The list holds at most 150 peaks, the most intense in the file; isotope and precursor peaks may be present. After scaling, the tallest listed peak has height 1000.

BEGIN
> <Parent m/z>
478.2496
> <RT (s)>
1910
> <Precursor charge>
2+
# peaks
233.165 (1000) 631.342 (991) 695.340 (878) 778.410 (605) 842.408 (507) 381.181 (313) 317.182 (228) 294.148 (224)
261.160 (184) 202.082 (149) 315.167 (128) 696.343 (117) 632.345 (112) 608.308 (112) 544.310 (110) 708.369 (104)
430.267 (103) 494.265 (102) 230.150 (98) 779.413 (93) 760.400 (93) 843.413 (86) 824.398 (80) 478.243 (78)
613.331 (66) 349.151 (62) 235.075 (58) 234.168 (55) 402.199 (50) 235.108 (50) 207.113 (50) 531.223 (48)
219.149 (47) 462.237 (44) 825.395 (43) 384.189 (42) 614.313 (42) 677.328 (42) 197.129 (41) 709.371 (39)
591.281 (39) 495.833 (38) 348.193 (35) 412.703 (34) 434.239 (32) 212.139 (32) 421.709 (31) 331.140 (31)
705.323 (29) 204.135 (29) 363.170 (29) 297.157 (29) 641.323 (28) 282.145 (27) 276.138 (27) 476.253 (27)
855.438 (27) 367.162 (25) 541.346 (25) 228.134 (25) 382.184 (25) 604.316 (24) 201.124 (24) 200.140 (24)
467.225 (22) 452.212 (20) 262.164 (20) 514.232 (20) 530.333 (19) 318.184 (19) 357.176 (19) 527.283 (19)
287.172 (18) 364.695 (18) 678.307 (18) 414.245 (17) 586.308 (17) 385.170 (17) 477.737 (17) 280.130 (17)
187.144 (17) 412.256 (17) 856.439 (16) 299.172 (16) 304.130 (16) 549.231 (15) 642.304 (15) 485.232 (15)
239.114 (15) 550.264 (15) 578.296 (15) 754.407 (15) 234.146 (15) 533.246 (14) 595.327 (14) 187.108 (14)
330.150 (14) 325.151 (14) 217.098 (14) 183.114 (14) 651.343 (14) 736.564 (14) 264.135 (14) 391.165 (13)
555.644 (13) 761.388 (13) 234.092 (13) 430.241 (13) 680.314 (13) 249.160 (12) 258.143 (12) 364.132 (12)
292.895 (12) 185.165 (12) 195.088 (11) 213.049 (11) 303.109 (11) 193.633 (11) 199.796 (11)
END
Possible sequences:
#1 IFSNLSM[+15.9949]K, 0.99
Modifications: oxidation on M7
Elemental formula: C42H70N10O13S
Mass error: +0.2 ppm
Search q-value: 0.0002
Organism: Chlorobaculum tepidum
Neutral mass: 954.485 Da
Residues whose order the peaks leave open: M7-K8
Matched peaks:
| m/z | ion |
|---|---|
| 183.114 | int. LS-H2O |
| 200.140 | int. NL-CO |
| 201.124 | int. LS |
| 202.082 | int. SN |
| 207.113 | int. FS-CO |
| 217.098 | int. FS-H2O |
| 228.134 | int. NL |
| 230.150 | y2-CH4SO |
| 233.165 | a2 |
| 234.168 | a2 13C |
| 235.075 | int. SM[+15.9949] |
| 235.108 | int. FS |
| 261.160 | b2 |
| 262.164 | b2 13C |
| 276.138 | y2-H2O |
| 294.148 | y2 |
| 297.157 | int. SNL-H2O |
| 315.167 | int. SNL |
| 317.182 | y3-CH4SO |
| 318.184 | y3-CH4SO 13C |
| 331.140 | int. FSN-H2O |
| 348.193 | b3 |
| 349.151 | int. FSN |
| 363.170 | y3-H2O |
| 381.181 | y3 |
| 382.184 | y3 13C |
| 402.199 | int. SNLS |
| 412.703 | y7-H2O(2+) |
| 421.709 | y7(2+) |
| 430.267 | y4-CH4SO |
| 434.239 | a4 |
| 462.237 | b4 |
| 476.253 | y4-H2O |
| 494.265 | y4 |
| 544.310 | y5-CH4SO |
| 591.281 | y5-NH3 |
| 608.308 | y5 |
| 631.342 | y6-CH4SO |
| 632.345 | y6-CH4SO 13C |
| 677.328 | y6-H2O |
| 678.307 | y6-NH3 |
| 695.340 | y6 |
| 696.343 | y6 13C |
| 778.410 | y7-CH4SO |
| 779.413 | y7-CH4SO 13C |
| 824.398 | y7-H2O |
| 825.395 | y7-H2O 13C |
| 842.408 | y7 |
| 843.413 | y7 13C |

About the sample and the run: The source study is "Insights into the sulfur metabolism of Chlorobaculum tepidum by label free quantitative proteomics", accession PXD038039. The sample was obtained from Chlorobaculum tepidum TLS. The sample: material: extracellular sulfur globules; time: 40 hours post incubation. enzyme=trypsin. Fragment ions were generated by HCD.